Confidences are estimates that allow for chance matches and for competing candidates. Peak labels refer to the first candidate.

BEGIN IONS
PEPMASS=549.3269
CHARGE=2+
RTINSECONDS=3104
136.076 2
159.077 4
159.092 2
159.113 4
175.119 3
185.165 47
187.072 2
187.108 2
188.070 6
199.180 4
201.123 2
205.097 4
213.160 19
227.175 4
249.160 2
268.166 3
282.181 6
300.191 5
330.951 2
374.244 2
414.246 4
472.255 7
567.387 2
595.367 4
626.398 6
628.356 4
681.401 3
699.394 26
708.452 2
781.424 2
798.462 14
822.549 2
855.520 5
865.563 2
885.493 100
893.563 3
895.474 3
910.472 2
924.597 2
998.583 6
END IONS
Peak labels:
m/z 205.097: y_1
m/z 472.255: y_4
m/z 628.356: y_5
m/z 699.394: y_6
m/z 798.462: y_7
m/z 885.493: y_8
m/z 998.583: y_9
m/z 213.160: b_2
m/z 300.191: b_3
m/z 626.398: b_6
m/z 893.563: b_9
m/z 282.181: b_3-18
m/z 185.165: a_2
m/z 865.563: a_9
m/z 159.113: SV-28 internal
m/z 187.108: SV internal
m/z 201.123: LS internal
m/z 268.166: PGL internal
m/z 414.246: SVAR internal
m/z 159.092: Imm-W
Rank 1: VLSVARPGLW (99%)
Monoisotopic mass: 1096.6393 Da
Neutral mass: 1096.639 Da
Stretches of unproven order: P7-L9

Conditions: Sampled organism(s): Homo sapiens. The method of fragmentation was HCD.